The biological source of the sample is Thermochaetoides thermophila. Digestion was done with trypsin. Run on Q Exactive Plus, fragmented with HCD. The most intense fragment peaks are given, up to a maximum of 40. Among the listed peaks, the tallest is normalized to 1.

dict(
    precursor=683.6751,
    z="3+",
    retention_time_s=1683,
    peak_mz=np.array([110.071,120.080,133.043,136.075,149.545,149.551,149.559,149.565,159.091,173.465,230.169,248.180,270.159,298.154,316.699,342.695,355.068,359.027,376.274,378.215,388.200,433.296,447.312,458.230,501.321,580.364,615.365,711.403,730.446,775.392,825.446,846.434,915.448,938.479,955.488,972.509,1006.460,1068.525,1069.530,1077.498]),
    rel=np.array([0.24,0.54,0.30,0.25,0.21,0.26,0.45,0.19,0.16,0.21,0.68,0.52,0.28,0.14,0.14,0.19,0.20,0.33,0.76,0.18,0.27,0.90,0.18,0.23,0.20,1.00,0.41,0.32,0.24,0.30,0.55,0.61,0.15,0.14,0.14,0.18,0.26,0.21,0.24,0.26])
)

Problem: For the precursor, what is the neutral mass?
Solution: 2048.003 Da = 3 × (m/z − 1.00728).

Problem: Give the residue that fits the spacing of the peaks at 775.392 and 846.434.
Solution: With a residue mass of 71.037, alanine (A) matches the gap of 71.042.

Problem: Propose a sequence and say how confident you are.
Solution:
1) [TMT6plex]-ATVNC[Carbamidomethyl]AC[Carbamidomethyl]AFNMFGK[TMT6plex] | 0.99

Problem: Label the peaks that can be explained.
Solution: 120.08 is F immonium, 133.04 is C(cam) immonium, 230.17 is tag ion, 376.27 is y1, 433.30 is y2, 501.32 is b3, 580.36 is y3, 615.37 is b4, 711.40 is y4, 775.39 is b5, 825.45 is y5, 846.43 is b6, 955.49 is y6-NH3, 972.51 is y6, 1006.46 is b7, 1077.50 is b8

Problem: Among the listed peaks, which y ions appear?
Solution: y1, y2, y3, y4, y5 and y6.